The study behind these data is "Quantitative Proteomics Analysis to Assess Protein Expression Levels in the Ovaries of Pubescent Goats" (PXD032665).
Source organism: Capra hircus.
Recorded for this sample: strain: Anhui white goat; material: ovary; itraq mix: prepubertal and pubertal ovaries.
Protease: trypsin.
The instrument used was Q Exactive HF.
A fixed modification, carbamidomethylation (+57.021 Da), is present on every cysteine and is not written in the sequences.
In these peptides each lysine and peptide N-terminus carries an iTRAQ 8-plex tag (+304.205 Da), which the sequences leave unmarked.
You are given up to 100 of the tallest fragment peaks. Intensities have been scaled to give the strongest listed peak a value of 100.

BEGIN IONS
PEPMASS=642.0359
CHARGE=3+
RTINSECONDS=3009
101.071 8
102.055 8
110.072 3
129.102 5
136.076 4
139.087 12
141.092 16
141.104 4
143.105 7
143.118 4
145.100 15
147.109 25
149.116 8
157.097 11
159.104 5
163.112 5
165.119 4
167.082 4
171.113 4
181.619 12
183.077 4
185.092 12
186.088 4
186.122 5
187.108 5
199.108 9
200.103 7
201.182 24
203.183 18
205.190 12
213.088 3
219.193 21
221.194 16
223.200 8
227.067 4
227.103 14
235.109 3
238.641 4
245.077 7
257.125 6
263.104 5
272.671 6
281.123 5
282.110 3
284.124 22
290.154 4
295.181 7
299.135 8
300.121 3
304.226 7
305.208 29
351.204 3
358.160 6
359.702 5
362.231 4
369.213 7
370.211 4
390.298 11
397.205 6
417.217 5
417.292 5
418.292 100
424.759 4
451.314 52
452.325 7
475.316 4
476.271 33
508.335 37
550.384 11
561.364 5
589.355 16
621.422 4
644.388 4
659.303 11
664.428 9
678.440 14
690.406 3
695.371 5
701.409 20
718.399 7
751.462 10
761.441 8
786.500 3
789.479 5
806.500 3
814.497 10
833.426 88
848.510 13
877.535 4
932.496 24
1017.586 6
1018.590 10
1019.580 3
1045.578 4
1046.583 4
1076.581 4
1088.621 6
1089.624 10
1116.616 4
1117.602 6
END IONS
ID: IPEGLFDPSNVK, 0.99
Mods: only the fixed ones
Mass error: -3.5 ppm
Bonds covered: 9 of 11
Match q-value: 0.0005
Neutral mass: 1923.086 Da
Order taken from the database: P2-E3, F6-D7
Matched peaks: {"451.314": "y1", "550.384": "y2", "664.428": "y3", "751.462": "y4", "848.510": "y5", "424.759": "y5(2+)", "418.292": "b1", "644.388": "b3", "701.409": "b4", "814.497": "b5", "1076.581": "b7", "390.298": "a1", "786.500": "a5", "281.123": "internal PSN-H2O", "284.124": "internal PEG", "299.135": "internal PSN", "397.205": "internal PEGL", "659.303": "internal PEGLFD", "102.055": "imm(E)"}